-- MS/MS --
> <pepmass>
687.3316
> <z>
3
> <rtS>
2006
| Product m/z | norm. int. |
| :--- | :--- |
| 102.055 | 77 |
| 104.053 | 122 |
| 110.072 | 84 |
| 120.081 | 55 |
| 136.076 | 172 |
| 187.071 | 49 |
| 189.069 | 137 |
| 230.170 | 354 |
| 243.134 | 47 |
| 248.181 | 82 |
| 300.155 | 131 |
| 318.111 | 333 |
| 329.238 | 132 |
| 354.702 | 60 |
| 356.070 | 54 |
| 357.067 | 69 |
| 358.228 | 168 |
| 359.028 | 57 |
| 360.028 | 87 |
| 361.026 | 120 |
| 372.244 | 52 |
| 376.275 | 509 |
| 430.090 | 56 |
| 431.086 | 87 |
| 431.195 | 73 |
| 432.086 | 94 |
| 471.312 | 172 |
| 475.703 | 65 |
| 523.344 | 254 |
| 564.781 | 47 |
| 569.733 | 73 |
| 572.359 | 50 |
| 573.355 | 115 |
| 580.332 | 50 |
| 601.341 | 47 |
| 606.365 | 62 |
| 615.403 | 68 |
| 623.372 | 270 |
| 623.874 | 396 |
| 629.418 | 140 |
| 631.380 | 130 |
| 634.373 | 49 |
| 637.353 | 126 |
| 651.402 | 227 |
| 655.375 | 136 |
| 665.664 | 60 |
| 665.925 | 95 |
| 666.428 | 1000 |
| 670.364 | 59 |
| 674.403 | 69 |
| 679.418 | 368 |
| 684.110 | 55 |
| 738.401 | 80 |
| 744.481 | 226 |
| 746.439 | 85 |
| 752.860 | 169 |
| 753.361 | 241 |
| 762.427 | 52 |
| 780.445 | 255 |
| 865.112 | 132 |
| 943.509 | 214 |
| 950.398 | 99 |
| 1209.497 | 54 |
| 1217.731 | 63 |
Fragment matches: 102.055: immonium E, 104.053: immonium M, 230.170: cleaved tag, 376.275: y1, 573.355: y4-CH4SO, 580.332: y3, 637.353: y4, 674.403: y5-CH4SO, 738.401: y5, 950.398: b6, 1209.497: b9
Best hit: (tmt)-DM(ox)AEEEMGALTGGM(ox)K(tmt), 0.90
Molecular formula: C78[13C]8H144N18[15N]2O31S3; Calculated mass: 2058.9678 Da; Error: +2.5 ppm; Matched intensity: 18%; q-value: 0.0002; Source protein: Nucleoid-associated protein DQK91_10165 (DQK91_10165, A0A6P1ZI40); Location: 84-98; Species: Oceanidesulfovibrio marinus; Order not fixed by the main ion series: D1-E6, M7-A9, G13-M14

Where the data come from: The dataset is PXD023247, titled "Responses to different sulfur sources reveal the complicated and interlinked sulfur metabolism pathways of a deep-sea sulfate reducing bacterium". This sample is of Oceanidesulfovibrio marinus origin. Experimental condition: run type: fraction series; strain: CS1; material: cells. Cleaved with trypsin. Instrument: Q Exactive Plus; fragmentation: HCD.